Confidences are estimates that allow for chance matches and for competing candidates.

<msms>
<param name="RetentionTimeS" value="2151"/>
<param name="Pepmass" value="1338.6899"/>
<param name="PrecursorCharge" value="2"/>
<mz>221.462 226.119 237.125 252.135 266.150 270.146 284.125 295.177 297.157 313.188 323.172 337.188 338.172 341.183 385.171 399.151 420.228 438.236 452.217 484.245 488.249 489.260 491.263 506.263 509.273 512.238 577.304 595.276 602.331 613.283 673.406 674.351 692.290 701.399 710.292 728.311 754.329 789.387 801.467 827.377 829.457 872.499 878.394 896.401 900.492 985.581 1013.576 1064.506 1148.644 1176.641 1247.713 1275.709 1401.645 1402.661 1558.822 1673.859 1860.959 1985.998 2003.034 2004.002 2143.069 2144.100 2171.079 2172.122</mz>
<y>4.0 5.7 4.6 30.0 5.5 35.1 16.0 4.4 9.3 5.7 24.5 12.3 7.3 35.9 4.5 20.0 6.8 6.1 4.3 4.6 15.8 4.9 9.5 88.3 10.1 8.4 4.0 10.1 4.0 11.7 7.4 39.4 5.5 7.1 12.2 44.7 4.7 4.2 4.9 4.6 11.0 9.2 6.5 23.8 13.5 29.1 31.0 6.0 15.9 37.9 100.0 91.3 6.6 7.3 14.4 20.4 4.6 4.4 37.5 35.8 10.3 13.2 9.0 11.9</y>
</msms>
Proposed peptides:
#1 RGSITSVQAIYVPADDLTDPAPATAF (99%)
Mods: none
Explained intensity: 75%
Bonds covered: 15 of 25
From protein: ATP synthase subunit beta (atpD, A0A0K2G7Z8)
Protein's organism: Nitrospira moscoviensis
Precursor neutral mass: 2675.365 Da
Fragment matches: a12 at 1247.713, b12 at 1275.709, y5 at 506.263, y7 at 674.351, b11 at 1176.641, b19 at 2003.034, APAT internal at 341.183, PAT internal at 270.146, b10 at 1013.576, PAT-H2O internal at 252.135, a10 at 985.581, b16 at 1673.859, PADD internal at 399.151, PAD internal at 284.125, a11 at 1148.644, y5-H2O at 488.249, b15 at 1558.822, b9 at 900.492, PAPA internal at 337.188, PADDLT internal at 613.283, b8 at 829.457, PAPATA internal at 509.273, a9 at 872.499, b21 at 2171.079, PADDL internal at 512.238, a7 at 673.406, y3 at 338.172, y14 isotope at 1402.661, b7 at 701.399, y14 at 1401.645, PAPAT internal at 438.236, QAI internal at 313.188, PAP internal at 266.150, y2 at 237.125, TDPA internal at 385.171, b19-NH3 at 1985.998, y8 at 789.387, b6 at 602.331, y6 at 577.304

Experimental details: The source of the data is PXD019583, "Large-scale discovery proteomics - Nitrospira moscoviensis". Source species: Nitrospira moscoviensis. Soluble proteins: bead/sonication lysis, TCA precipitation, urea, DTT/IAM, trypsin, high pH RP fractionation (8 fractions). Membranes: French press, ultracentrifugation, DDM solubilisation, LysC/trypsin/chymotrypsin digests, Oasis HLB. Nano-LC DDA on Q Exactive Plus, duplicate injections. Sample conditions: strain: M-1; genome: NZ_CP011801.1; material: cells; medium: NOB mineral salts medium with nitrite; setting: membrane bioreactor, steady state; extract: membrane protein fraction (DDM solubilised). Proteolysis was carried out with trypsin.